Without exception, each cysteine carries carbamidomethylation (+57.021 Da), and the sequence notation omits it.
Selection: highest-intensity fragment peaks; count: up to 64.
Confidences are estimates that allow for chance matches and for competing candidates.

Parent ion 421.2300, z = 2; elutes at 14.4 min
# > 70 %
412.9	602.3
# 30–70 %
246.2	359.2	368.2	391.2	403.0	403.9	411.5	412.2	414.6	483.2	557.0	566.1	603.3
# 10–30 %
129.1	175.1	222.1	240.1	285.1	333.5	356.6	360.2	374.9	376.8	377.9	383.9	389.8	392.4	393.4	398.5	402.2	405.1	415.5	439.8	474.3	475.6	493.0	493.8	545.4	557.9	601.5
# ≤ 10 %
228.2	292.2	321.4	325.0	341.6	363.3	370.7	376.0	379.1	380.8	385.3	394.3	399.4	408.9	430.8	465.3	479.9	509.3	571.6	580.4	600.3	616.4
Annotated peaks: 175.1 -> y1, 246.2 -> y2, 359.2 -> y3, 474.3 -> y4, 545.4 -> y5, 602.3 -> y6, 240.1 -> b2, 368.2 -> b4, 483.2 -> b5, 228.2 -> y2-H2O, 222.1 -> b2-H2O, 412.2 -> precursor-H2O^2+, 603.3 -> y6 M+1
Suggested sequence: [Gln->pyro-Glu]-QKGADIAR (secure)
Molecular formula: C35H60N12O12 | Error: +0.1 ppm | Explained intensity: 33% | Bonds covered: 6 of 7 | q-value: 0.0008 | Stretches of unproven order: Q1-K2

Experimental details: Species of origin: Staphylococcus aureus. Recorded for this sample: genotype: srtA deletion; treatment: albumin bait; extract: albumin pull-down. Protein cleavage by trypsin. Instrument: LTQ Orbitrap Elite, CID. MS2 resolution: low (0.5 m/z tolerance).